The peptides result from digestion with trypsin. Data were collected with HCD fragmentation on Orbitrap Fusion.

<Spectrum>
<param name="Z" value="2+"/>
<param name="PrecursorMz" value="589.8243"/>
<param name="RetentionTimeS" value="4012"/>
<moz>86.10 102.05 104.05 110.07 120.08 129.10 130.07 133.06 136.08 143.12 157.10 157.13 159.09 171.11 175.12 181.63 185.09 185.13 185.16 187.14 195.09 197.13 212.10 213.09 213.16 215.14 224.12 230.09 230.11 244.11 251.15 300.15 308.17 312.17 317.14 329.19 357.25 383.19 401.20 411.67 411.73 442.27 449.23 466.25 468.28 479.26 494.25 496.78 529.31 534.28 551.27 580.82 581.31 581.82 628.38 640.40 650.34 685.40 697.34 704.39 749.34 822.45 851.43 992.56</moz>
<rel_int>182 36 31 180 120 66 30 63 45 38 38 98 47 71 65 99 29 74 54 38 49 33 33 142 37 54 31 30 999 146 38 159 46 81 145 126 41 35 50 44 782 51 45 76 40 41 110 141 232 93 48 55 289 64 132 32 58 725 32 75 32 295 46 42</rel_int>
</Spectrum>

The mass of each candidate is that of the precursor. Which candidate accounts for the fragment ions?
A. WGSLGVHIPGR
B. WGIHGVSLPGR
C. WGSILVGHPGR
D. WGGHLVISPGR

Choose B, WGIHGVSLPGR. Series b and y, matched ions: 7 for A, 15 for B, 7 for C and 10 for D.

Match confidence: secure, 99%
Peak labels: 175.12 is y1, 329.19 is y3, 442.27 is y4, 529.31 is y5, 628.38 is y6, 685.40 is y7, 822.45 is y8, 411.73 is y8++, 468.28 is y9++, 992.56 is y10, 496.78 is y10++, 244.11 is b2, 494.25 is b4, 551.27 is b5, 650.34 is b6, 312.17 is y3-NH3, 466.25 is a4, 580.82 is p-H2O++, 581.31 is p-NH3++, 129.10 is internal GV-CO, 143.12 is internal GI-CO, 157.10 is internal GV, 171.11 is internal GI, 195.09 is internal HG, 251.15 is internal IH, 308.17 is internal GIH, 86.10 is imm. L/I, 110.07 is imm. H, 159.09 is imm. W